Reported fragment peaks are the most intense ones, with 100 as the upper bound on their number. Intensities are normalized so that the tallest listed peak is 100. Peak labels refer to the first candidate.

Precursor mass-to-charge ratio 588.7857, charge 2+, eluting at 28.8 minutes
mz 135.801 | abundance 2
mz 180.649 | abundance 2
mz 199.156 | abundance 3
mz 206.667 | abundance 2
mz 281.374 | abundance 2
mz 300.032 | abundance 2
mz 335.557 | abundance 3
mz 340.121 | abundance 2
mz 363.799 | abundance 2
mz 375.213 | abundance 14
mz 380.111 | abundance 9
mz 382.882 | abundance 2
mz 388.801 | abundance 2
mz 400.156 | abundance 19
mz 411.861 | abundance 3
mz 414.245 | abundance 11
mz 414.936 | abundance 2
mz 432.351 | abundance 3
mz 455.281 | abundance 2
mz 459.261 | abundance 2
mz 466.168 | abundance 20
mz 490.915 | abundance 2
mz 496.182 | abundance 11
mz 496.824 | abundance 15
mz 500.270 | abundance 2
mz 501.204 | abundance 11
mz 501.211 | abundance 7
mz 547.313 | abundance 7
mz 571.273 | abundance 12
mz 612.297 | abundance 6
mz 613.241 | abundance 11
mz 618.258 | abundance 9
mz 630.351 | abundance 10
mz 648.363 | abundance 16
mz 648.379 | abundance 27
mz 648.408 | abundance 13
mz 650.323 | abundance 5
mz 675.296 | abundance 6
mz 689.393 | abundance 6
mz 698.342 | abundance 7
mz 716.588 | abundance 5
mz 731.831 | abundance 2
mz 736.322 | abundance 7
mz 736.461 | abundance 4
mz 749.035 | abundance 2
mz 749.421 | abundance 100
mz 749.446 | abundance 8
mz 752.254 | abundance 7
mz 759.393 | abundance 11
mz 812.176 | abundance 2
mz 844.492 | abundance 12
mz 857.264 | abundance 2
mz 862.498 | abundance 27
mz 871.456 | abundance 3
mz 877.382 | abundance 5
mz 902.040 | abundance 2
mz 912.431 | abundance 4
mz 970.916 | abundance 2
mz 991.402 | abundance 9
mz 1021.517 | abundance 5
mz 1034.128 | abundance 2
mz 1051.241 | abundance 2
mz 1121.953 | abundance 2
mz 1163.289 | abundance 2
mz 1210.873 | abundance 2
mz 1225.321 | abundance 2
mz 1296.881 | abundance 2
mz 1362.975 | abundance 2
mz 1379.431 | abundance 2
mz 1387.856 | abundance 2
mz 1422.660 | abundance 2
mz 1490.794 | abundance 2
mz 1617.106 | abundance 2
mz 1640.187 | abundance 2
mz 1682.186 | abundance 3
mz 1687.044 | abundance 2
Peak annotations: 547.313 = y5+; 648.363 = y6+ +T; 749.421 = y7+ +T; 375.213 = y7++; 862.498 = y8+ +L; 630.351 = y6-H2O+; 844.492 = y8-H2O+; 400.156 = a3+
Likeliest peptide: Y(ph)ALTTTLSAR
Assignment confidence: 0.90
Mods: phosphorylation on Y1
Calculated monoisotopic mass: 1175.5588 Da
Mass error: -1.6 ppm
Cleavages seen: 4 of 9
Source protein: MYG1 exonuclease (MYG1, Q9HB07)
Species: Homo sapiens
Measured neutral mass: 1175.557 Da

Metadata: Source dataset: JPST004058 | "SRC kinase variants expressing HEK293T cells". The sample was prepared from Homo sapiens. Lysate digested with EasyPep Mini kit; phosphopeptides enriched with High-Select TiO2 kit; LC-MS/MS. The sample: strain: HEK293T; material: cell lysate; extract: TiO2 phosphopeptide enrichment. The proteins were cleaved with trypsin.